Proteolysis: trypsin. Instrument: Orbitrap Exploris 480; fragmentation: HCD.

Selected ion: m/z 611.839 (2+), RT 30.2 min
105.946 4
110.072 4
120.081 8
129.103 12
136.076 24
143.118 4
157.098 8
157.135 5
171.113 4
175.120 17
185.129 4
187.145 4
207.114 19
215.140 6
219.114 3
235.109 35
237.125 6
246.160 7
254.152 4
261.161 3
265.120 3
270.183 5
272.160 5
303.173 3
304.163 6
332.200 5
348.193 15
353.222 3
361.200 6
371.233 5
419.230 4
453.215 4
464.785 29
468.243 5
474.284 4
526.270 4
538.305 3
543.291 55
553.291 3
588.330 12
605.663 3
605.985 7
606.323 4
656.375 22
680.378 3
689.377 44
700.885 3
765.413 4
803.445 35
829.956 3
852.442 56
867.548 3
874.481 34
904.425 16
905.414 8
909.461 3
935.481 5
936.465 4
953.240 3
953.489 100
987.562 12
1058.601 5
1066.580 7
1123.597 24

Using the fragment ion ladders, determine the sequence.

The neutral mass calculated from the precursor m/z 611.839 and charge 2+ is 1221.663 Da.

y series, C-terminal residue first, counted from water plus a proton (19.018):
y1 175.120: +156.102 = R
y2 361.200: +186.080 = W
y3 474.284: +113.084 = L/I
y4 588.330: +114.046 = N
y5 689.377: +101.047 = T
y6 852.442: +163.065 = Y
y7 953.489: +101.047 = T
y8 1066.580: +113.091 = L/I
y9 1123.597: +57.017 = G
Difference between MH+ and the last y ion: 99.07 = V

b ladder as read from the N-terminus, with a proton (1.007) as the base:
b? 157.098: +156.091 = a gap consistent with R, or G + V
b? 270.183: +113.085 = L/I
b? 371.233: +101.050 = T

The matching peptide is VGITYTNLWR; 1221.651 Da is its calculated mass. The steps do not tell L from I, so the letters chosen there are not shown by the ladders.

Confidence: near certain, 99%
Matched peaks: a(2) 129.103, imm Y 136.076, int(GI-CO) 143.118, b(2) 157.098, int(GI) 171.113, y(1) 175.120, int(IT-CO) 187.145, int(IT) 215.140, int(TY-CO) 237.125, int(GIT-H2O) 254.152, int(TY) 265.120, b(3) 270.183, int(GIT) 272.160, b(4)-H2O 353.222, y(2) 361.200, b(4) 371.233, y(7)-H2O++ 468.243, y(3) 474.284, y(9)-H2O++ 553.291, y(4) 588.330, y(5) 689.377, y(6) 852.442, y(7)-H2O 935.481, y(7)-NH3 936.465, y(7) 953.489, y(8) 1066.580, y(9) 1123.597
Another precursor seems to contribute: YALAFIPAEAR/2 at m/z 611.34, with b(2) 235.109, y(2) 246.160, b(3) 348.193, b(4) 419.230, y(5) 543.291, y(6) 656.375, y(7) 803.445, y(8) 874.481, y(9) 987.562, y(10) 1058.601